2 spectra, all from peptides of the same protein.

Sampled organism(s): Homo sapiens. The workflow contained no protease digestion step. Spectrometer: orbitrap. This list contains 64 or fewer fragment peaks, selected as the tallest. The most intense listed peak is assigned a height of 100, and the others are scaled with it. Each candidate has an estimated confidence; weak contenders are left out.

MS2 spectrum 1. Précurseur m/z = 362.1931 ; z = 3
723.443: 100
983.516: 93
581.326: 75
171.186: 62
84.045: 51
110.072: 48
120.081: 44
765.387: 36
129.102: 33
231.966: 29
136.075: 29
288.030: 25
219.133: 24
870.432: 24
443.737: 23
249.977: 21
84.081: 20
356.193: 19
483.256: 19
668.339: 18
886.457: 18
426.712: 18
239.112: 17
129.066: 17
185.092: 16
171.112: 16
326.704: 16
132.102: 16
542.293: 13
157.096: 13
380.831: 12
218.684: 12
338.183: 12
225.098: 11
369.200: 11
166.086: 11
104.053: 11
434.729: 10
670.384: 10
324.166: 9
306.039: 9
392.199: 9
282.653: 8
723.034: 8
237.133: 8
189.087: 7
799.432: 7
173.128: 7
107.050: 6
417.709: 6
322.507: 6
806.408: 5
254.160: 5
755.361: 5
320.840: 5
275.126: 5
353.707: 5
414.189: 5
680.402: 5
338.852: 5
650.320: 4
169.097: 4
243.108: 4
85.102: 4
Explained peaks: 132.10: y1, 219.13: y2, 356.19: y3, 542.29: y5, 670.38: y6, 799.43: y7, 886.46: y8, 443.74: y8++, 983.52: y9, 338.18: y3-H2O, 434.73: y8-H2O++, 483.26: y9-H2O++, 171.11: a2, 324.17: SVH internal, 84.05: imm E-H2O, 84.08: imm K-NH3, 110.07: imm H
Best candidate: TPSEKSVHSL
Certainty: firm, 99%

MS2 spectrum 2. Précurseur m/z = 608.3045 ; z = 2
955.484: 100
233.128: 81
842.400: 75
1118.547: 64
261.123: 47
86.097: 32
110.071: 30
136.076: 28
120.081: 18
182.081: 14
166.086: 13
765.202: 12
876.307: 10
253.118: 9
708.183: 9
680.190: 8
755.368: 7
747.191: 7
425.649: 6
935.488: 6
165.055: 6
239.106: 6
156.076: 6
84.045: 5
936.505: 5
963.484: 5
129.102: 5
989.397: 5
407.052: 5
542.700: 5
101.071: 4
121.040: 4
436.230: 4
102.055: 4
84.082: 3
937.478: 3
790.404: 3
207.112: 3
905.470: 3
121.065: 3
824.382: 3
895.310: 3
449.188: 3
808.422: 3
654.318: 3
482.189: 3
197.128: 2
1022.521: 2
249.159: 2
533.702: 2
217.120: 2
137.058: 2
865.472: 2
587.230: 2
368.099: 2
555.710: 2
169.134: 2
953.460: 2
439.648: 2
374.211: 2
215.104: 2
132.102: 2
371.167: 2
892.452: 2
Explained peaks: 166.09: y1, 253.12: y2, 654.32: y6, 755.37: y7, 842.40: y8, 955.48: y9, 1118.55: y10, 261.12: b2, 374.21: b3, 892.45: b8, 963.48: b9, 824.38: y8-H2O, 937.48: y9-H2O, 233.13: a2, 935.49: a9, 86.10: imm L/I, 120.08: imm F, 136.08: imm Y
Best candidate: PYISTRSSASF
Certainty: firm, 99%

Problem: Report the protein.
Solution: Syntaxin-binding protein 1 (STXBP1, P61764).

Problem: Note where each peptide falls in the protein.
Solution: TPSEKSVHSL (78-87), PYISTRSSASF (500-510).

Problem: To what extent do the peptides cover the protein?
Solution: 21/594 residues (4%).